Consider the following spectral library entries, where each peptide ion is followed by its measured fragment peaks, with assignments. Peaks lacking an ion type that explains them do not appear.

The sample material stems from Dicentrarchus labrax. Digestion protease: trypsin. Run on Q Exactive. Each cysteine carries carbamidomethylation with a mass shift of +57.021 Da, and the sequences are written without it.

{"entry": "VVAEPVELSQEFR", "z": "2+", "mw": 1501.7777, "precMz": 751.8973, "MZ": [120.081, 143.118, 169.133, 171.113, 171.149, 173.092, 175.119, 197.128, 199.144, 201.087, 229.118, 270.181, 300.155, 322.188, 326.170, 371.229, 399.222, 439.255, 451.230, 552.787, 579.288, 666.319, 779.402, 908.447, 1007.514, 1104.567, 1233.617, 1304.650], "intensity": [10, 4, 20, 6, 53, 7, 18, 19, 62, 15, 4, 29, 9, 9, 13, 6, 6, 4, 4, 12, 4, 23, 23, 33, 12, 100, 7, 25], "assignment": ["Imm-F", "int. VA-CO", "int. PV-CO", "int. VA", "a2", "int. AE-CO", "y1", "int. PV", "b2", "int. AE", "int. VE", "b3", "int. VAE", "y2", "int. EPV", "a4", "b4", "int. PVEL", "y3", "y9++", "y4", "y5", "y6", "y7", "y8", "y9", "y10", "y11"]}
Probability: 99%

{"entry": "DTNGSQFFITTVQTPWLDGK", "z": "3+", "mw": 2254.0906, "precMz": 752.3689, "MZ": [159.092, 189.087, 199.072, 204.134, 212.103, 216.098, 217.082, 228.135, 230.114, 256.145, 267.150, 284.139, 295.144, 319.162, 358.193, 388.146, 397.223, 432.246, 512.251, 585.226, 603.236, 618.324, 697.367, 715.378, 732.294, 733.280, 750.305, 798.420, 816.426, 879.364, 880.353, 897.374, 926.473, 927.460, 944.485, 993.438, 1010.456, 1043.552, 1144.602, 1227.637, 1245.649], "intensity": [8, 22, 10, 30, 6, 6, 16, 9, 5, 12, 5, 25, 7, 25, 7, 7, 9, 26, 27, 6, 5, 15, 8, 100, 11, 7, 15, 8, 46, 10, 13, 13, 14, 38, 29, 7, 6, 17, 14, 6, 16], "assignment": ["Imm-W", "a2", "b2-H2O", "y2", "int. QT-H2O", "int. TN", "b2", "int. VQ", "int. QT", "int. PW-CO", "int. FF-CO", "int. PW", "int. FF", "y3", "y6++", "b4", "int. PWL", "y4", "int. PWLD", "b6-H2O", "b6", "y5", "y6-H2O", "y6", "b7-H2O", "b7-NH3", "b7", "y7-H2O", "y7", "b8-H2O", "b8-NH3", "b8", "y8-H2O", "y8-NH3", "y8", "b9-NH3", "b9", "y9", "y10", "y11-H2O", "y11"]}
Probability: 99%

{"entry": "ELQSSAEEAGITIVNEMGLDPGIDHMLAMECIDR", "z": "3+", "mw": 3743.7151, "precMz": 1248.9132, "MZ": [259.093, 270.108, 312.119, 330.130, 343.162, 343.198, 353.182, 371.193, 383.193, 440.214, 458.225, 527.247, 563.262, 598.284, 616.295, 692.304, 727.328, 745.338, 823.343, 829.379, 856.371, 874.378, 894.381, 927.404, 945.413, 984.426, 1002.435, 1007.466, 1138.506, 1159.007, 1159.512, 1208.544, 1275.567, 1315.613, 1390.594, 1400.668, 1560.698, 1639.752, 1640.742, 1657.752, 1772.783, 1942.887, 2073.930, 2317.006], "intensity": [4, 3, 3, 5, 3, 3, 29, 11, 6, 11, 3, 5, 11, 7, 3, 9, 6, 6, 11, 29, 5, 5, 15, 3, 4, 4, 5, 15, 9, 3, 5, 5, 23, 5, 11, 5, 3, 4, 5, 100, 10, 8, 4, 5], "assignment": ["int. EE", "int. DPG", "int. AEE-H2O", "int. AEE", "int. VNE", "a3", "b3-H2O", "b3", "int. GLDP", "b4-H2O", "b4", "b5-H2O", "y4", "b6-H2O", "b6", "y5", "b7-H2O", "b7", "y6", "y14++", "b8-H2O", "b8", "y7", "b9-H2O", "b9", "b10-H2O", "b10", "y8", "y9", "y20++", "y20++ M+1", "y21++", "y10", "y23++", "y11", "y25++", "y13", "y14-H2O", "y14-H2O M+1", "y14", "y15", "y17", "y18", "y20"]}
Probability: 99%

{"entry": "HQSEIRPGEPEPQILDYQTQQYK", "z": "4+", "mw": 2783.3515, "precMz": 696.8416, "MZ": [249.098, 266.124, 310.175, 339.202, 420.224, 421.207, 438.234, 517.753, 549.267, 566.291, 630.801, 667.341, 679.329, 743.356, 743.858, 751.383, 778.365, 795.397, 799.899, 958.460, 1034.497, 1055.482, 1073.487, 1186.574, 1260.591, 1261.594], "intensity": [18, 44, 18, 12, 21, 20, 20, 22, 15, 16, 100, 67, 17, 71, 82, 15, 15, 32, 24, 43, 12, 13, 62, 42, 21, 22], "assignment": ["b2-NH3", "b2", "y2", "int. PQI", "y3-H2O", "y3-NH3", "y3", "b9++", "y4-NH3", "y4", "b11++", "y5", "b12++", "b13++", "b13++ M+1", "b6", "y6-NH3", "y6", "b14++", "y7", "b9", "y8-H2O", "y8", "y9", "b11", "b11 M+1"]}
Probability: 90%